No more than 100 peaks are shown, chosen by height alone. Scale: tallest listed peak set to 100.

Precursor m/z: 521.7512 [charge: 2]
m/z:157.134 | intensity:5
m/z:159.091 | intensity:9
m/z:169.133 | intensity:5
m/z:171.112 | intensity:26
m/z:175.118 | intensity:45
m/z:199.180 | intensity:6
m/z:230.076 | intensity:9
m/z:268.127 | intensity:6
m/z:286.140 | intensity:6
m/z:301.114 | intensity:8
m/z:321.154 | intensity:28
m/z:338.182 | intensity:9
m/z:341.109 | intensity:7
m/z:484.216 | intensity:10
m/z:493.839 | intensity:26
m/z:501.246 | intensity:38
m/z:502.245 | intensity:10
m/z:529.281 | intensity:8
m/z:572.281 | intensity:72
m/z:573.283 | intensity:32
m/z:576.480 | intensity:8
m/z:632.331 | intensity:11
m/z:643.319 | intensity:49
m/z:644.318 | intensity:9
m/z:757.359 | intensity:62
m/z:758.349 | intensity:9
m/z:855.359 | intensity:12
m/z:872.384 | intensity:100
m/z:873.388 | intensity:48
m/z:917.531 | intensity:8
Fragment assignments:
y1: 175.118
y2: 338.182
y3: 501.246
y4: 572.281
y5: 643.319
y6: 757.359
y7: 872.384
b2: 171.112
b3: 286.140
y2-NH3: 321.154
y3-NH3: 484.216
y7-NH3: 855.359
b3-H2O: 268.127
internal-DN: 230.076
internal-DNA: 301.114
y3 13C: 502.245
y4 13C: 573.283
y5 13C: 644.318
y7 13C: 873.388
Suggested sequence: GIDNAAYYR
ID confidence: almost certain
Next best: -
Mods: none | Molecular formula: C46H67N13O15 | Error: -0.1 ppm | Bond coverage: 7 of 8 | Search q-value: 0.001 | Observed mass: 1041.488 Da | Order not fixed by the main ion series: G1-I2

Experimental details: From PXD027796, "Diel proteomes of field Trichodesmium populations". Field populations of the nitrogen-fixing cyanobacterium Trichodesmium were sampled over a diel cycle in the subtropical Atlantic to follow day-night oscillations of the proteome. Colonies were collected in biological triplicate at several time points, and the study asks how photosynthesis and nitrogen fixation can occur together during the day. The proteins underwent trypsin digestion. Instrument | Q Exactive HF.